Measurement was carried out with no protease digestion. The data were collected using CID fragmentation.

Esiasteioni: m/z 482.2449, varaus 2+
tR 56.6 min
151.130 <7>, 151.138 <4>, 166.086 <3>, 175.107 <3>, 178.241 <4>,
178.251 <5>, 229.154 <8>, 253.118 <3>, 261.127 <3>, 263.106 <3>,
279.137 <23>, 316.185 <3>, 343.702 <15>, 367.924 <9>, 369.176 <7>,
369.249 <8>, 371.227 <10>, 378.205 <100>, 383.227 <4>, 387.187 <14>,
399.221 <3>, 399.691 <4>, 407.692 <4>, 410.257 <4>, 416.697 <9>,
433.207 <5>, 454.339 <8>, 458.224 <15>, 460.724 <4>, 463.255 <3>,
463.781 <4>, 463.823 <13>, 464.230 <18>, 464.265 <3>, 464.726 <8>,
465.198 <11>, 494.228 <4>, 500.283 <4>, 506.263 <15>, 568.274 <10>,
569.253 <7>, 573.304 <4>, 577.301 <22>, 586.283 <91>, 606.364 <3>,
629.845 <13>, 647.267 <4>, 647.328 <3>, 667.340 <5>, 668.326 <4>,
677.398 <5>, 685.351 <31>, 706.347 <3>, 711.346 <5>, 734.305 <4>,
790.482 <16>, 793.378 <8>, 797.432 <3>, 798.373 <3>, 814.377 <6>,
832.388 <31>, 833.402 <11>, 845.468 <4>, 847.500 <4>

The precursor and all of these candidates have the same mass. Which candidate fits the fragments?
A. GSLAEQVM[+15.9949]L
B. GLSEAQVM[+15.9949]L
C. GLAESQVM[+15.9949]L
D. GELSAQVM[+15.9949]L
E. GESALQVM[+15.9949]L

(B)
b and y ions matched in the spectrum: 8 for A, 11 for B, 8 for C, 9 for D and 7 for E.

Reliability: 95%
Matched peaks: y_2 +M[+15.9949]L at 279.137; y_3 +V at 378.205; y_4 +Q at 506.263; y_5 +A at 577.301; y_6 +E at 706.347; y_7 +S at 793.378; b_4 at 387.187; b_5 +A at 458.224; b_6 +Q at 586.283; b_7 +V at 685.351; b_8 +M[+15.9949] at 832.388; y_2-H2O at 261.127; b_4-H2O at 369.176; b_6-H2O at 568.274; b_6-NH3 at 569.253; b_7-H2O at 667.340; b_7-NH3 at 668.326; b_8-H2O at 814.377